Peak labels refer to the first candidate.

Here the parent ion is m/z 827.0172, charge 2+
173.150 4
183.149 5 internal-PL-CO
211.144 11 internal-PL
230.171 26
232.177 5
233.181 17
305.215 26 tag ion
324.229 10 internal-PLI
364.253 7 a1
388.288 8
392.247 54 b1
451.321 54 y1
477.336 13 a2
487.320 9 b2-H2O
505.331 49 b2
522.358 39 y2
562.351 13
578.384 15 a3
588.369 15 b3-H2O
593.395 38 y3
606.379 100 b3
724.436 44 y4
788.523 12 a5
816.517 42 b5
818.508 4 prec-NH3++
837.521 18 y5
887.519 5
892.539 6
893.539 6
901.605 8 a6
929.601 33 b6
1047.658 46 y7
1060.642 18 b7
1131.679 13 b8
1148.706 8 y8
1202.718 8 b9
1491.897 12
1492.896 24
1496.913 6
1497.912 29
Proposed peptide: [TMTpro]-SLTPLIMAAK[TMTpro], secure, 99%
Modified residues: a TMTpro tag on the N-terminus and a TMTpro tag on K10 | Molecular formula: C63[13C]14H135N13[15N]4O19S | Monoisotopic mass: 1652.0192 Da | Explained intensity: 81% | Cleavages seen: 8 of 9 | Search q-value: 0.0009 | Protein: Serine/threonine-protein kinase PAK 2 (PAK2, Q13177) | Position in protein: 508-517 | Neutral mass: 1652.020 Da | Residues the ladder does not order: P4-L5

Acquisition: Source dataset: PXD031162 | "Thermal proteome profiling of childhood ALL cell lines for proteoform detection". This one is from Homo sapiens. Experimental condition: material: cells; health: childhood B cell precursor acute lymphoblastic leukemia; extract: soluble protein after heat treatment; fraction: 56. Digested with trypsin. Spectra were recorded on Q Exactive HF using HCD fragmentation.